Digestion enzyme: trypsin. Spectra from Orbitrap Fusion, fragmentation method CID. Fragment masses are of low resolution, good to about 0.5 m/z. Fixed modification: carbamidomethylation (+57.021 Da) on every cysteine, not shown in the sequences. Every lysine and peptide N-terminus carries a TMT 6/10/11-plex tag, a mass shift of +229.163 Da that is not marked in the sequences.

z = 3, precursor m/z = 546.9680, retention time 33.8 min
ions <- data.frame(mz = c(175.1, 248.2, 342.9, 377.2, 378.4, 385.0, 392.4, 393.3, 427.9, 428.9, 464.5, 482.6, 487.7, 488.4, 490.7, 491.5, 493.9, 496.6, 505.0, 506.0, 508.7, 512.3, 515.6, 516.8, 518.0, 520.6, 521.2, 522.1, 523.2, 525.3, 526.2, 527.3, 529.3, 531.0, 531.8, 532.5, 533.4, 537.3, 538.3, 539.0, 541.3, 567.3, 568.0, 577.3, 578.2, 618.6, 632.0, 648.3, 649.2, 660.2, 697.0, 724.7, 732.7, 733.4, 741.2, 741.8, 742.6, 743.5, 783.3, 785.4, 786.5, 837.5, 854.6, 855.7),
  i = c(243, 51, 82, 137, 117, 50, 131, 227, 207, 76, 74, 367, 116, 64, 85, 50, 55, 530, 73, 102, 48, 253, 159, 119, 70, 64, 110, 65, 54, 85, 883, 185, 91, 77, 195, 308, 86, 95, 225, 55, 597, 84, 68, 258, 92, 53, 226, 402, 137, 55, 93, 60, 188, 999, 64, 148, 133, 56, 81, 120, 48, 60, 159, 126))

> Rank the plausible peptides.
RVQVAAHAAESDR (99%)

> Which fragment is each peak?
175.1 y1; 377.2 y3; 392.4 b5^2; 393.3 y7^2; 427.9 b6^2; 464.5 y9^2; 496.6 b7^2; 531.8 b8^2; 541.3 prec-H2O^3; 567.3 b9^2; 577.3 y5; 578.2 y5 13C; 632.0 b10^2; 648.3 y6; 649.2 y6 13C; 785.4 y7; 786.5 y7 13C; 837.5 b6-NH3; 854.6 b6

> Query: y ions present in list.
y1, y3, y5, y6, y7 and y9.

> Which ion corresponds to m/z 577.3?
The peak at m/z 577.3 is y5: the last 5 residues (AESDR), charge 1+.

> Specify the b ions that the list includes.
b5, b6, b7, b8, b9 and b10.

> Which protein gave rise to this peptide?
Lebercilin domain-containing protein (PAPYR_10270, A0ABQ8UAK1), residues 304 to 316.